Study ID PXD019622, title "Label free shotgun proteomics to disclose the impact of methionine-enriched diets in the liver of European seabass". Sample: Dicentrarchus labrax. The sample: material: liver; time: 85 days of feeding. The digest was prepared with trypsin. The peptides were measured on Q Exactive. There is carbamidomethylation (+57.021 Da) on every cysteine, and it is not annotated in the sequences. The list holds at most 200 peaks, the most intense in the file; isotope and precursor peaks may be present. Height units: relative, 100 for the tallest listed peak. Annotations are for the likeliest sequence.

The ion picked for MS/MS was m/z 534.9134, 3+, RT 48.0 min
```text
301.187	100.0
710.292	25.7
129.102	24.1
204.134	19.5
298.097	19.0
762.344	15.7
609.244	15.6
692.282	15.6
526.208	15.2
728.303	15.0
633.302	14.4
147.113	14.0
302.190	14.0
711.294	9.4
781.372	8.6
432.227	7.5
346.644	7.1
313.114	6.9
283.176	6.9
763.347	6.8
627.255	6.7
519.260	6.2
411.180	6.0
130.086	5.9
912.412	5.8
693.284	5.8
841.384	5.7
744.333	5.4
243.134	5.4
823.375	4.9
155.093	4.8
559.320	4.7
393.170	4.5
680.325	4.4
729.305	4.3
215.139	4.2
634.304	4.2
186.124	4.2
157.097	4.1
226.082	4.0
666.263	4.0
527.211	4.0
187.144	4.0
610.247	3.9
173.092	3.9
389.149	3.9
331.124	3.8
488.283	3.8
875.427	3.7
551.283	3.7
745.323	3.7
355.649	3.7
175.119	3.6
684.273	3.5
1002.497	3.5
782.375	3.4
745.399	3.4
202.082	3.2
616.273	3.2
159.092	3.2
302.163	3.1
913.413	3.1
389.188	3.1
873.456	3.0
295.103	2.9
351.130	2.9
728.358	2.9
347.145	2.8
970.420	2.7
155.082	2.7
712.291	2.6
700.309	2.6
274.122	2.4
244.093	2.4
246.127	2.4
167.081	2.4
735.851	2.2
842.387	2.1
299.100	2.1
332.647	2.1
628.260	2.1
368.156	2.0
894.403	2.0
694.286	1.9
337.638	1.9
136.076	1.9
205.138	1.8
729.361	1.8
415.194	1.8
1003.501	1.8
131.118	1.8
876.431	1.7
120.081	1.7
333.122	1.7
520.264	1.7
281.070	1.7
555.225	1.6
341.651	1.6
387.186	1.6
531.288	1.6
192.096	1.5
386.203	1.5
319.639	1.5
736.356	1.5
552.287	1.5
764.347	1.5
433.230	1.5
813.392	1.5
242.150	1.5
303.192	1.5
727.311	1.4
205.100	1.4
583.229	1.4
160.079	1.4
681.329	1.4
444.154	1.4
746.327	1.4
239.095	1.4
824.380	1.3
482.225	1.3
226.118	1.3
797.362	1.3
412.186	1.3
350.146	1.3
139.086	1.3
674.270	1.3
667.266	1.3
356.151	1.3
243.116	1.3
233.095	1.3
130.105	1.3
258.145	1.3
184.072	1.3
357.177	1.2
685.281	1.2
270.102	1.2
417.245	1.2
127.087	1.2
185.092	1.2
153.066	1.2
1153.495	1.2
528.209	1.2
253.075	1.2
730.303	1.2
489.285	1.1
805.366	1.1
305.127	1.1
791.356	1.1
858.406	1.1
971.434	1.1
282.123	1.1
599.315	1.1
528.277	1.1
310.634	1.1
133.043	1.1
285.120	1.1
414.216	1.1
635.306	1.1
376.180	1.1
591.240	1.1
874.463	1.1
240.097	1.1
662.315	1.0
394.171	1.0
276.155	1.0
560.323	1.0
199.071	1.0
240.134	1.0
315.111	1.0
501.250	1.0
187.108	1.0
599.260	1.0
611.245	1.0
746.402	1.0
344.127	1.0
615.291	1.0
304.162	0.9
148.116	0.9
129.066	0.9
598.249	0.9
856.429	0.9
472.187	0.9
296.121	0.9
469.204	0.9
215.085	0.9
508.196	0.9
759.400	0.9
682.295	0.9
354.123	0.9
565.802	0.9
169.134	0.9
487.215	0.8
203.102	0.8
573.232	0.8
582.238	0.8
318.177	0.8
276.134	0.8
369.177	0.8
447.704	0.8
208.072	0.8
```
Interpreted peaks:
301.187	y3
710.292	b6-H2O
129.102	y1-H2O
204.134	y2
298.097	b2
762.344	y7
609.244	b5-H2O
526.208	b4
728.303	b6
633.302	y6
147.113	y1
302.190	y3 13C
711.294	b6-H2O 13C
432.227	y4
313.114	int(ENS-H2O)
283.176	y3-H2O
763.347	y7 13C
627.255	b5
519.260	y5
411.180	b3
130.086	y1-NH3
841.384	b7
744.333	y7-H2O
243.134	int(LE)
823.375	b7-H2O
393.170	b3-H2O
729.305	b6 13C
215.139	int(TL)
634.304	y6 13C
186.124	y2-H2O
226.082	int(EN-H2O)
527.211	b4 13C
187.144	int(TL-CO)
610.247	b5-H2O 13C
389.149	int(CLD)
331.124	int(ENS)
875.427	y8
745.323	y7-NH3
355.649	b6-H2O 2+
202.082	int(NS)
616.273	y6-NH3
155.082	int(PG)
712.291	b6-H2O 13C2
700.309	a6
274.122	int(CL)
244.093	int(EN)
246.127	int(CL-CO)
842.387	b7 13C
299.100	b2 13C
628.260	b5 13C
205.138	y2 13C
876.431	y8 13C
333.122	int(NSM)
520.264	y5 13C
764.347	y7 13C2
433.230	y4 13C
813.392	a7
303.192	y3 13C2
746.327	y7-NH3 13C
824.380	b7-H2O 13C
412.186	b3 13C
356.151	b6-H2O 2+ 13C
130.105	y1-H2O 13C
184.072	int(NS-H2O)
357.177	int(LEN)
270.102	a2
127.087	int(PG-CO)
185.092	int(TT-H2O)
1153.495	b10-H2O
730.303	b6 13C2
305.127	b5-H2O 2+
858.406	y8-NH3
133.043	imm(C(cam))
414.216	y4-H2O
635.306	y6 13C2
394.171	b3-H2O 13C
315.111	int(NSM-H2O)
501.250	y5-H2O
187.108	y2-NH3
599.260	a5
611.245	b5-H2O 13C2
615.291	y6-H2O
148.116	y1 13C
508.196	b4-H2O
203.102	int(TT)
First choice: HCLDTTLENSMPGK, 99%
Modifications: only the fixed ones | Elemental formula: C65H107N19O24S2 | Mass error: +0.4 ppm | Matched intensity: 68% | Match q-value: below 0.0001 | Observed mass: 1601.718 Da | Order not fixed by the main ion series: H1-C2
Likely also present: GVMTEFQEK (2+), giving b2 157.097, y2 276.155, b4 389.188, y4 551.283, y5 680.325, y6 781.372, y7 912.412